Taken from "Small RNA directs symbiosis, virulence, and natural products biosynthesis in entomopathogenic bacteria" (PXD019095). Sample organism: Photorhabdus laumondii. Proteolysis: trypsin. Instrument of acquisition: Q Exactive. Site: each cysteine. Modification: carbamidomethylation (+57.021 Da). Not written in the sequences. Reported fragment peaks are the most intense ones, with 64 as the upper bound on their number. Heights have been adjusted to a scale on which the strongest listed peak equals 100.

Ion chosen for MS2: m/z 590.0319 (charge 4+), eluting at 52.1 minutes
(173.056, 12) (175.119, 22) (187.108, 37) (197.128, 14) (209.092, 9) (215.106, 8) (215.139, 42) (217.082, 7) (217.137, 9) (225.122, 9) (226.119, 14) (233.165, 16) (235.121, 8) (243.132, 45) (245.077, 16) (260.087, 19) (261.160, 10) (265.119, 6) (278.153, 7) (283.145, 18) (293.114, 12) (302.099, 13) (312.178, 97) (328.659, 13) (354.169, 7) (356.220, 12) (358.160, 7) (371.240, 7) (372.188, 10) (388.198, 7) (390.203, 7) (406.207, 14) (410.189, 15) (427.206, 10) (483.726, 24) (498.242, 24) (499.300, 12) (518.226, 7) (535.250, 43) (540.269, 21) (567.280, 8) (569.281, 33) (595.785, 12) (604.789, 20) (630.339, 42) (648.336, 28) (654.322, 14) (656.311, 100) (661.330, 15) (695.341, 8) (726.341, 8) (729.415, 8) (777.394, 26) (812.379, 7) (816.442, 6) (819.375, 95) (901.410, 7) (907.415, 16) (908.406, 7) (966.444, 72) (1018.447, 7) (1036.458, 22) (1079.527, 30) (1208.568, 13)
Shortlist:
1. NKYELSGDELELFYSAADHR (confidence 99%)
Theoretical neutral mass: 2356.0972 Da
Precursor mass error: +0.6 ppm
Explained intensity: 79%
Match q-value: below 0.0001
Protein's organism: Photorhabdus laumondii
Residues the ladder does not order: N1-Y3, S6-D8
Annotated peaks: 175.119 y1+ | 312.178 y2+ | 427.206 y3+ | 498.242 y4+ | 569.281 y5+ | 656.311 y6+ | 328.659 y6++ | 819.375 y7+ | 410.189 y7++ | 966.444 y8+ | 483.726 y8++ | 1079.527 y9+ | 540.269 y9++ | 1208.568 y10+ | 604.789 y10++ | 661.330 y11++ | 406.207 b3+ | 535.250 b4+ | 648.336 b5+ | 907.415 b8+ | 1036.458 b9+ | 595.785 y10-H2O++ | 226.119 b2-NH3+ | 388.198 b3-H2O+ | 518.226 b4-NH3+ | 1018.447 b9-H2O+ | 173.056 int GD | 215.139 int EL-CO | 217.082 int DE-CO | 225.122 int EL-H2O | 233.165 int LF-CO | 243.132 int EL | 245.077 int DE | 260.087 int SGD | 261.160 int LF | 265.119 int YE-CO | 293.114 int YE | 302.099 int GDE | 356.220 int LEL | 358.160 int DEL | 372.188 int ELF-H2O | 390.203 int ELF | 908.406 b8+ isotope
Further peaks fit a co-eluting peptide: LMTQFGYNSVMQVPR [z=3] - 371.240 y3+ | 499.300 y4+ | 630.339 y5+ | 729.415 y6+ | 816.442 y7+